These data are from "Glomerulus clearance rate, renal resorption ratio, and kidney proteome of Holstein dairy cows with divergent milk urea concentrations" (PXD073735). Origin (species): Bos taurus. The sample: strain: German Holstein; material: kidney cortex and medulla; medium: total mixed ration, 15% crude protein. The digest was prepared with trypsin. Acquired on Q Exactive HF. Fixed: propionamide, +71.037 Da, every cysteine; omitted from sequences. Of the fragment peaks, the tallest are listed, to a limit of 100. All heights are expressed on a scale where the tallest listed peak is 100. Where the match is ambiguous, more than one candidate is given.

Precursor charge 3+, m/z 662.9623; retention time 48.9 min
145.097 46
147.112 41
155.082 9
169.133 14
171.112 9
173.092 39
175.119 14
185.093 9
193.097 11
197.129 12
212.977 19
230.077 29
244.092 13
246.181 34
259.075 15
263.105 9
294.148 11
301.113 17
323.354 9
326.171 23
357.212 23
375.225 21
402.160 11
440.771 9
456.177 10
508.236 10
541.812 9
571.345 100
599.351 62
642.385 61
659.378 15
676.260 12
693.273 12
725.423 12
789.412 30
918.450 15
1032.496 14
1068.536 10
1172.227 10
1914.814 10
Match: TANDAGYFDNEM[Oxidation]APVEVK
Match probability: 0.99
Modifications: oxidation on M12
Elemental formula: C85H127N21O32S
Mass error: -1.3 ppm
Matched intensity: 73%
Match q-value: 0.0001
Protein match: 3-ketoacyl-CoA thiolase, mitochondrial (ACAA2, Q3T0R7)
Protein positions: 192-209
Organism: Bos taurus
Precursor neutral mass: 1985.865 Da
Order taken from the database: T1-A2, N3-D4, A5-Y7, F8-D9, P14-V15
Labelled peaks:
145.097	a2
147.112	y1
155.082	b2-H2O
169.133	int(PV-CO)
173.092	b2
197.129	int(PV)
230.077	int(ND)
244.092	int(NE)
246.181	y2
301.113	int(AND)
326.171	int(PVE)
357.212	y3-H2O
375.225	y3
402.160	b4
456.177	b5-NH3
508.236	y9-NH3++
571.345	y5
642.385	y6
676.260	b7-NH3
693.273	b7
725.423	y7-CH4SO
789.412	y7
918.450	y8
1032.496	y9